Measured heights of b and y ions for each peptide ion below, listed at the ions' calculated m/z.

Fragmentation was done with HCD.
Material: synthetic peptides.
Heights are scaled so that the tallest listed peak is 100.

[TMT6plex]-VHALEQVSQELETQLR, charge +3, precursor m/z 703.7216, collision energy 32
Mz = 175.119, intensity = 8, label = y1; Mz = 233.652, intensity = 7, label = b2++; Mz = 269.171, intensity = 15, label = b3++; Mz = 288.203, intensity = 3, label = y2; Mz = 325.713, intensity = 13, label = b4++;
Mz = 329.239, intensity = 5, label = b1; Mz = 390.234, intensity = 35, label = b5++; Mz = 416.262, intensity = 5, label = y3; Mz = 454.264, intensity = 100, label = b6++; Mz = 466.298, intensity = 14, label = b2;
Mz = 503.798, intensity = 19, label = b7++; Mz = 517.309, intensity = 18, label = y4; Mz = 537.335, intensity = 27, label = b3; Mz = 547.314, intensity = 8, label = b8++; Mz = 611.343, intensity = 5, label = b9++;
Mz = 646.352, intensity = 23, label = y5; Mz = 650.419, intensity = 18, label = b4; Mz = 675.864, intensity = 11, label = b10++; Mz = 732.406, intensity = 2, label = b11++; Mz = 759.436, intensity = 29, label = y6;
Mz = 779.461, intensity = 29, label = b5; Mz = 888.479, intensity = 27, label = y7; Mz = 907.520, intensity = 18, label = b6; Mz = 1006.588, intensity = 9, label = b7; Mz = 1016.537, intensity = 18, label = y8;
Mz = 1093.620, intensity = 2, label = b8; Mz = 1103.569, intensity = 49, label = y9; Mz = 1202.638, intensity = 11, label = y10; Mz = 1330.696, intensity = 3, label = y11; Mz = 1459.739, intensity = 1, label = y12

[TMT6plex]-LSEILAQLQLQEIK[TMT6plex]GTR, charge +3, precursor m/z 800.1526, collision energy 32
Mz = 672.413, intensity = 50, label = b4; Mz = 785.497, intensity = 100, label = b5; Mz = 984.593, intensity = 50, label = b7; Mz = 1028.602, intensity = 100, label = y16++

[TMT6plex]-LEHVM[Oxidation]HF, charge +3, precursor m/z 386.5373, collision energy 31
Mz = 166.086, intensity = 30, label = y1; Mz = 303.145, intensity = 25, label = y2; Mz = 305.182, intensity = 37, label = b3++; Mz = 343.254, intensity = 24, label = b1; Mz = 354.716, intensity = 13, label = b4++;
Mz = 428.233, intensity = 12, label = b5++; Mz = 450.181, intensity = 4, label = y3; Mz = 472.297, intensity = 100, label = b2; Mz = 496.763, intensity = 1, label = b6++; Mz = 549.249, intensity = 3, label = y4;
Mz = 609.356, intensity = 59, label = b3; Mz = 708.424, intensity = 22, label = b4; Mz = 855.460, intensity = 8, label = b5

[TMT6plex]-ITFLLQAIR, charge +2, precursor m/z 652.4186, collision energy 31
Mz = 175.119, intensity = 62, label = y1; Mz = 288.203, intensity = 6, label = y2; Mz = 343.254, intensity = 61, label = b1; Mz = 359.240, intensity = 6, label = y3; Mz = 444.302, intensity = 17, label = b2;
Mz = 487.299, intensity = 7, label = y4; Mz = 591.370, intensity = 21, label = b3; Mz = 600.383, intensity = 11, label = y5; Mz = 704.454, intensity = 50, label = b4; Mz = 713.467, intensity = 12, label = y6;
Mz = 817.539, intensity = 40, label = b5; Mz = 860.535, intensity = 26, label = y7; Mz = 945.597, intensity = 31, label = b6; Mz = 961.583, intensity = 100, label = y8; Mz = 1016.634, intensity = 45, label = b7;
Mz = 1129.718, intensity = 21, label = b8

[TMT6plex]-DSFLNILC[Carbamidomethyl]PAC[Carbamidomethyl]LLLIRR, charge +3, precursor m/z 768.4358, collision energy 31
Mz = 175.119, intensity = 50, label = y1; Mz = 345.197, intensity = 15, label = b1; Mz = 392.282, intensity = 4, label = y6++; Mz = 432.229, intensity = 5, label = b2; Mz = 444.304, intensity = 6, label = y3;
Mz = 472.297, intensity = 4, label = y7++; Mz = 556.342, intensity = 37, label = y9++; Mz = 557.388, intensity = 6, label = y4; Mz = 579.298, intensity = 18, label = b3; Mz = 636.357, intensity = 21, label = y10++;
Mz = 670.472, intensity = 6, label = y5; Mz = 692.382, intensity = 19, label = b4; Mz = 692.899, intensity = 8, label = y11++; Mz = 749.441, intensity = 32, label = y12++; Mz = 806.425, intensity = 100, label = b5;
Mz = 863.005, intensity = 11, label = y14++; Mz = 919.509, intensity = 60, label = b6; Mz = 936.539, intensity = 10, label = y15++; Mz = 943.587, intensity = 7, label = y7; Mz = 980.055, intensity = 37, label = y16++;
Mz = 1014.624, intensity = 4, label = y8; Mz = 1032.593, intensity = 50, label = b7; Mz = 1065.094, intensity = 50, label = b16++; Mz = 1111.677, intensity = 30, label = y9; Mz = 1192.623, intensity = 34, label = b8;
Mz = 1271.708, intensity = 16, label = y10

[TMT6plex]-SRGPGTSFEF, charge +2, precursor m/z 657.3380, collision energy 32
Mz = 166.086, intensity = 10, label = y1; Mz = 295.129, intensity = 3, label = y2; Mz = 317.202, intensity = 2, label = b1; Mz = 342.703, intensity = 2, label = b5++; Mz = 393.227, intensity = 4, label = b6++;
Mz = 436.743, intensity = 16, label = b7++; Mz = 442.197, intensity = 1, label = y3; Mz = 473.303, intensity = 7, label = b2; Mz = 510.277, intensity = 22, label = b8++; Mz = 530.325, intensity = 4, label = b3;
Mz = 574.799, intensity = 100, label = b9++; Mz = 684.399, intensity = 1, label = b5; Mz = 784.351, intensity = 4, label = y7; Mz = 841.373, intensity = 4, label = y8; Mz = 872.479, intensity = 8, label = b7;
Mz = 997.474, intensity = 2, label = y9; Mz = 1019.547, intensity = 8, label = b8; Mz = 1148.590, intensity = 6, label = b9

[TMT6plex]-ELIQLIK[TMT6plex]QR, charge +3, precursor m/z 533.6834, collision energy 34
Mz = 175.119, intensity = 64, label = y1; Mz = 303.178, intensity = 9, label = y2; Mz = 359.213, intensity = 27, label = b1; Mz = 472.297, intensity = 45, label = b2; Mz = 507.835, intensity = 18, label = y6++;
Mz = 564.377, intensity = 27, label = y7++; Mz = 585.381, intensity = 55, label = b3; Mz = 620.919, intensity = 55, label = y8++; Mz = 648.936, intensity = 73, label = b7++; Mz = 660.435, intensity = 9, label = y3;
Mz = 712.966, intensity = 91, label = b8++; Mz = 713.440, intensity = 100, label = b4; Mz = 773.519, intensity = 9, label = y4; Mz = 826.524, intensity = 27, label = b5

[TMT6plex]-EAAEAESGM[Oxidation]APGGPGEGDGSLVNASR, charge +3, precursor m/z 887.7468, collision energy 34
Mz = 175.119, intensity = 6, label = y1; Mz = 262.151, intensity = 16, label = y2; Mz = 333.188, intensity = 6, label = y3; Mz = 430.250, intensity = 7, label = b2; Mz = 447.231, intensity = 42, label = y4;
Mz = 501.287, intensity = 23, label = b3; Mz = 546.299, intensity = 27, label = y5; Mz = 629.805, intensity = 41, label = y13++; Mz = 630.330, intensity = 75, label = b4; Mz = 658.315, intensity = 9, label = y14++;
Mz = 659.383, intensity = 6, label = y6; Mz = 701.367, intensity = 54, label = b5; Mz = 735.353, intensity = 72, label = y16++; Mz = 770.871, intensity = 9, label = y17++; Mz = 803.437, intensity = 73, label = y8;
Mz = 830.409, intensity = 51, label = b6; Mz = 917.441, intensity = 24, label = b7; Mz = 918.464, intensity = 11, label = y9; Mz = 974.463, intensity = 54, label = b8; Mz = 975.485, intensity = 100, label = y10;
Mz = 1104.528, intensity = 21, label = y11; Mz = 1121.498, intensity = 48, label = b9; Mz = 1161.549, intensity = 9, label = y12; Mz = 1192.535, intensity = 39, label = b10; Mz = 1258.602, intensity = 32, label = y13;
Mz = 1315.624, intensity = 8, label = y14; Mz = 1372.645, intensity = 10, label = y15; Mz = 1469.698, intensity = 45, label = y16

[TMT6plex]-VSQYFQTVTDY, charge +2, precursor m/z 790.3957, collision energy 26
Mz = 182.081, intensity = 21, label = y1; Mz = 297.108, intensity = 22, label = y2; Mz = 329.239, intensity = 17, label = b1; Mz = 398.156, intensity = 37, label = y3; Mz = 497.224, intensity = 9, label = y4;
Mz = 544.329, intensity = 13, label = b3; Mz = 707.393, intensity = 66, label = b4; Mz = 854.461, intensity = 83, label = b5; Mz = 982.520, intensity = 98, label = b6; Mz = 1083.567, intensity = 74, label = b7;
Mz = 1182.636, intensity = 100, label = b8; Mz = 1283.683, intensity = 8, label = b9; Mz = 1398.710, intensity = 11, label = b10